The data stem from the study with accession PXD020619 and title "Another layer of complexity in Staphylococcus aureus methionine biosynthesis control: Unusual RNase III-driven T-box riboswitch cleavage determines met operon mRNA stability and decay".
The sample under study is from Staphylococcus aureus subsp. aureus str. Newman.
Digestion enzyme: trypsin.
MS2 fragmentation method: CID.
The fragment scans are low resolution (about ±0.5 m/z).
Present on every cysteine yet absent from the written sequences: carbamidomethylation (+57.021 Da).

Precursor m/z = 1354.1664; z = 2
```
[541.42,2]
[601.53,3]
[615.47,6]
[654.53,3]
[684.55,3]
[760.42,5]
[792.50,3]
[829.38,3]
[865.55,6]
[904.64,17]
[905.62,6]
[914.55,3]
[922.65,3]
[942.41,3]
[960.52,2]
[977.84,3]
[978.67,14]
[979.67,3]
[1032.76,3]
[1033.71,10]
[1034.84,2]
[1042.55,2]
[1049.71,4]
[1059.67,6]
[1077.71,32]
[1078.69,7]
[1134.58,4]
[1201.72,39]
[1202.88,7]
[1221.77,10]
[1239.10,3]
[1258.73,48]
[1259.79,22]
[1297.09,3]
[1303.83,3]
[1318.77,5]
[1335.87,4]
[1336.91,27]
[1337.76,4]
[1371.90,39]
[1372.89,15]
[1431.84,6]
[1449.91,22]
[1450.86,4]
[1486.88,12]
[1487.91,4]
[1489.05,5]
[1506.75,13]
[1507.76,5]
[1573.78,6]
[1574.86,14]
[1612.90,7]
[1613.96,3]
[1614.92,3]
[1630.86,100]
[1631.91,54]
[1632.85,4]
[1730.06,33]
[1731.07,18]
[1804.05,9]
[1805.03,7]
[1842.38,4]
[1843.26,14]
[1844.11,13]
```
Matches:
1. YK(+8.01)ADESYLVGSDLGPAESYLNIER(+10.01) 99%
PTMs: a heavy SILAC label on K2 and a heavy SILAC label on R24
Elemental formula: C107[13C]12H181N23[15N]6O42
Backbone bonds with an ion: 12 of 23
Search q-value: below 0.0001
Ions assigned: 541.42 y4 | 654.53 y5 | 904.64 y7 | 1033.71 y8 | 1201.72 y10 | 1258.73 y11 | 1371.90 y12 | 1486.88 y13 | 1630.86 y15 | 1730.06 y16 | 1843.26 y17 | 615.47 b5 | 865.55 b7 | 978.67 b8 | 1077.71 b9 | 1221.77 b11 | 1336.91 b12 | 1449.91 b13 | 1506.75 b14 | 1804.05 b17 | 1612.90 y15-H2O | 684.55 b6-H2O | 960.52 b8-H2O | 1059.67 b9-H2O | 1318.77 b12-H2O | 1431.84 b13-H2O | 1049.71 a9 | 905.62 y7 isotope | 979.67 b8 isotope | 1034.84 y8 isotope | 1078.69 b9 isotope | 1202.88 y10 isotope | 1259.79 y11 isotope | 1337.76 b12 isotope | 1372.89 y12 isotope | 1450.86 b13 isotope | 1487.91 y13 isotope | 1507.76 b14 isotope | 1631.91 y15 isotope | 1731.07 y16 isotope | 1805.03 b17 isotope | 1844.11 y17 isotope